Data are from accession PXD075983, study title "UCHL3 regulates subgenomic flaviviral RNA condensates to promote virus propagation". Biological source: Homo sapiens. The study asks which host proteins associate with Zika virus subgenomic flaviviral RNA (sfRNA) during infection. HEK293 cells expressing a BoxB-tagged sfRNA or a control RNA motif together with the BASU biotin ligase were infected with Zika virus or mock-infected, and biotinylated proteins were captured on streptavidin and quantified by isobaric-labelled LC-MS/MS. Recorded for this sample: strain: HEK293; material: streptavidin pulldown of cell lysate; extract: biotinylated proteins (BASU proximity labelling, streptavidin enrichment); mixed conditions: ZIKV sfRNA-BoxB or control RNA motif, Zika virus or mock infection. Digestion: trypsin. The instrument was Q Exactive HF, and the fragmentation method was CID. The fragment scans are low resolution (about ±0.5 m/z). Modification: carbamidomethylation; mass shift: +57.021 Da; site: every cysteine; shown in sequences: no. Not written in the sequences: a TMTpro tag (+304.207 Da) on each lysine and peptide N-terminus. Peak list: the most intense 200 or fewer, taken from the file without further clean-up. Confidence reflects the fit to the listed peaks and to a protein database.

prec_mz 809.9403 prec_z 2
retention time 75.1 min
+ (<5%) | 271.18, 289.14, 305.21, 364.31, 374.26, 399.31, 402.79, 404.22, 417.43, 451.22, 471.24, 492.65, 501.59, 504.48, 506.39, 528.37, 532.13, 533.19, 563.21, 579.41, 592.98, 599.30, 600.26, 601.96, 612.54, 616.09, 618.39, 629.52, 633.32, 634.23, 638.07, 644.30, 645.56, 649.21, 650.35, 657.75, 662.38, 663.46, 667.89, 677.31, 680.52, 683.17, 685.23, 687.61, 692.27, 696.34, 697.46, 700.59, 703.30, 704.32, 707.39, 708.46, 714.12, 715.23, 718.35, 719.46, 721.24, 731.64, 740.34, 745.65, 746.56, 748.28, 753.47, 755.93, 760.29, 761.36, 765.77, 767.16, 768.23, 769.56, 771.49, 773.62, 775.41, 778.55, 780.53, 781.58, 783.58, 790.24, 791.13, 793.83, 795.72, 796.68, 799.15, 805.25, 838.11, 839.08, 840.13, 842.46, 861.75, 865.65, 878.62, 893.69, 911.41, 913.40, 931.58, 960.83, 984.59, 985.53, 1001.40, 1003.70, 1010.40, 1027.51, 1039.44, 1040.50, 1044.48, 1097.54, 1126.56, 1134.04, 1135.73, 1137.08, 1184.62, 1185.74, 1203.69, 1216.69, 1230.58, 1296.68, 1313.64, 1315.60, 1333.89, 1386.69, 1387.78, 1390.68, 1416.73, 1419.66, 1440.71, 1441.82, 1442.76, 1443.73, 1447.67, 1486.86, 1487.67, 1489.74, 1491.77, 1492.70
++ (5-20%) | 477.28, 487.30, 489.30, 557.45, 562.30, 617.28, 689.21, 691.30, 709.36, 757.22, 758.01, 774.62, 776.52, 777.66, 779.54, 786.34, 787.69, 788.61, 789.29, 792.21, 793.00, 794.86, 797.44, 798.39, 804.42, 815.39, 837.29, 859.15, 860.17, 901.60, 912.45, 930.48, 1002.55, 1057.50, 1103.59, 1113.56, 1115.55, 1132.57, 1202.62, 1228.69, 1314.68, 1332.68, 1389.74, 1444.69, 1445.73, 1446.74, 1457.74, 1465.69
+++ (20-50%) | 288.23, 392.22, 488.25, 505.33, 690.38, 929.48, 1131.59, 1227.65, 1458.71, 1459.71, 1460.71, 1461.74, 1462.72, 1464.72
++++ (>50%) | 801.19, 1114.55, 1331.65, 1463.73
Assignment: SLGQNPTEAELR (99%)
Molecular formula: C62[13C]7H116N18[15N]2O24 | Calculated mass: 1617.8647 Da | Error: +0.8 ppm | Explained intensity: 46% | Bond coverage: 11 of 11 | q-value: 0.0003 | Protein match: Calmodulin-like protein 3 (CALML3, P27482)
Annotation:
801.19 → prec-H2O++
1114.55 → y10
1331.65 → b10
1131.59 → b8
288.23 → y2
690.38 → b4
488.25 → y4
1227.65 → y11
392.22 → b1
929.48 → y8
505.33 → b2
1444.69 → b11
1314.68 → b10-NH3
804.42 → b5
562.30 → b3
776.52 → a5
1202.62 → b9
1115.55 → y10 isotope
786.34 → b5-H2O
1002.55 → b7
1445.73 → b11 isotope
1332.68 → b10 isotope
1132.57 → b8 isotope
1228.69 → y11 isotope
487.30 → b2-H2O
1113.56 → b8-H2O
798.39 → y7-NH3
1057.50 → y9
477.28 → a2
815.39 → y7
912.45 → y8-NH3
930.48 → y8 isotope
489.30 → y4 isotope
691.30 → b4 isotope
901.60 → b6
797.44 → y7-H2O
617.28 → y5
662.38 → a4
1040.50 → y9-NH3
364.31 → a1
271.18 → y2-NH3
718.35 → y6
599.30 → y5-H2O
1315.60 → b10-NH3 isotope
1184.62 → b9-H2O
506.39 → b2 isotope
913.40 → y8-NH3 isotope
805.25 → b5 isotope
1097.54 → y10-NH3
984.59 → b7-H2O
563.21 → b3 isotope
1185.74 → b9-H2O isotope
1003.70 → b7 isotope
1203.69 → b9 isotope